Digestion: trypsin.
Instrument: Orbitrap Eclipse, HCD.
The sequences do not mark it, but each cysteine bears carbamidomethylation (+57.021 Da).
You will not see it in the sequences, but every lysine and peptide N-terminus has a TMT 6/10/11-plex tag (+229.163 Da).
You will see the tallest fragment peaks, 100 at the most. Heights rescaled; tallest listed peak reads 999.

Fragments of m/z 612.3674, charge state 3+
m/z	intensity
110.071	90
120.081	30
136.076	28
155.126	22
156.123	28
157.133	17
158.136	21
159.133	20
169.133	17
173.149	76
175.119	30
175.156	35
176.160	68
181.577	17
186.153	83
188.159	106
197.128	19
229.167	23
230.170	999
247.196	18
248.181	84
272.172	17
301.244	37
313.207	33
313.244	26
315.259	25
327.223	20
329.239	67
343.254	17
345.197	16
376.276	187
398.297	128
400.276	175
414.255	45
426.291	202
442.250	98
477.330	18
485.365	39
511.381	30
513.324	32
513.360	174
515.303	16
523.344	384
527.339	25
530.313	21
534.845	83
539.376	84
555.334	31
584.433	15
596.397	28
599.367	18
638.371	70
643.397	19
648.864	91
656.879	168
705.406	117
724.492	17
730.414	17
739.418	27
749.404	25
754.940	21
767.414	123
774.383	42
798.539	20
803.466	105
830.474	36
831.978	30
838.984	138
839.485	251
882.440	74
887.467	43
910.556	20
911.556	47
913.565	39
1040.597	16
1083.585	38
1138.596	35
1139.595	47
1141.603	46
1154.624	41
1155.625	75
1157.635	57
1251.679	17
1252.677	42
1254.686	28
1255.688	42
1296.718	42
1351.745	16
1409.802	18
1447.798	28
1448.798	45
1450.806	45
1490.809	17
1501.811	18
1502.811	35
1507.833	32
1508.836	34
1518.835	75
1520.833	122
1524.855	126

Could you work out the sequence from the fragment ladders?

At charge 3+, a precursor m/z of 612.3674 gives a neutral mass of 1834.080 Da.

Start at 19.018 (water plus a proton) and follow the y series from the C-terminus:
y1 376.276: +357.258 = K(+229.16)
y2 523.344: +147.068 = F
y3 638.371: +115.027 = D
y4 767.414: +129.043 = E
y5 882.440: +115.026 = D
y7 1296.718: +414.278 = a gap that fits G + K(+229.16) (order open)
y8 1409.802: +113.084 = L/I
From the end of the y ladder to the whole peptide (MH+): 425.29 = a gap that fits P + V, after taking off the terminal +229.16 (order open)

b series read N-terminus first; origin at a proton (1.007):
b1 327.223: +326.216 = P with the terminal +229.16
b2 426.291: +99.068 = V
b3 539.376: +113.085 = L/I
b4 596.397: +57.021 = G

Across the two ladders, b 596.397 to the complement of y 882.440: 357.26 = K(+229.16)

The peptide in the match is PVLGKDEDFK, at 1834.081 Da by calculation. The masses do not tell L from I, so that choice is not read from the ladders.

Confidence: 99%
Fragment matches:
376.28: y1
523.34: y2
638.37: y3
767.41: y4
882.44: y5
1296.72: y7
648.86: y7++
1409.80: y8
705.41: y8++
754.94: y9++
327.22: b1
426.29: b2
539.38: b3
596.40: b4
477.33: b5++
534.85: b6++
599.37: b7++
656.88: b8++
730.41: b9++
749.40: y4-H2O
398.30: a2
511.38: a3
530.31: internal GKD
643.40: internal LGKD
120.08: F immonium
230.17: intact tag